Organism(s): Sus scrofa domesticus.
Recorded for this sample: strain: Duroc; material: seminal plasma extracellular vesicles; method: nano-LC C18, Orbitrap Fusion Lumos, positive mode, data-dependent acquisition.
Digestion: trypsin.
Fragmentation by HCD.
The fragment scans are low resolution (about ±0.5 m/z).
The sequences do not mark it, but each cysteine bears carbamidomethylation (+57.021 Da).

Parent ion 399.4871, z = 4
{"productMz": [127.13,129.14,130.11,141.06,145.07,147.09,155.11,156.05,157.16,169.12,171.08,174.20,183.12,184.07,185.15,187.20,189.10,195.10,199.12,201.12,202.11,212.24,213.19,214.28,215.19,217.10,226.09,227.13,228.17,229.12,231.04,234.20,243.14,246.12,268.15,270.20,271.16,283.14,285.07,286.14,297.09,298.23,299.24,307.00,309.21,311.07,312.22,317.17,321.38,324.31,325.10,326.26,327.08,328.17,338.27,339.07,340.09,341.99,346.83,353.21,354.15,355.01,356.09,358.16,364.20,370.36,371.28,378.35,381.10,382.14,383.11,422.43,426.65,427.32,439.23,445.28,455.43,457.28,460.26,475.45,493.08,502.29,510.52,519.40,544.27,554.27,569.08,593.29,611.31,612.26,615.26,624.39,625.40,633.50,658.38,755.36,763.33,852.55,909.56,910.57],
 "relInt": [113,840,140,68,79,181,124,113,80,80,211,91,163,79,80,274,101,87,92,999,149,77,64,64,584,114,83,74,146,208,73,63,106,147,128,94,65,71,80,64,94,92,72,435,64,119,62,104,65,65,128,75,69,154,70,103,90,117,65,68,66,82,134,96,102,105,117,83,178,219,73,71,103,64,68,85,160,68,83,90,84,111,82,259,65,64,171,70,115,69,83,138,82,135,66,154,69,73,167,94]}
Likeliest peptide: TDLEVKGPPNVKAVK
P(correct): 0.99
Modified residues: none; Calculated mass: 1593.9090 Da; Mass error: +6.4 ppm; Bond coverage: 13 of 14; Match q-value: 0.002; Organism: Sus scrofa; Stretches of unproven order: T1-D2
Peak identities: 129.14: y1-H2O, 519.40: y10 2+, 229.12: y2-NH3, 147.09: y1, 569.08: y11 2+, 909.56: y9, 455.43: y9 2+, 755.36: y7, 246.12: y2, 228.17: y2-H2O, 633.50: y12 2+, 217.10: b2, 317.17: y3, 426.65: y8 2+, 189.10: a2, 910.57: y9 isotope, 199.12: b2-H2O, 445.28: y4, 378.35: y7 2+, 852.55: y8, 658.38: y6, 544.27: y5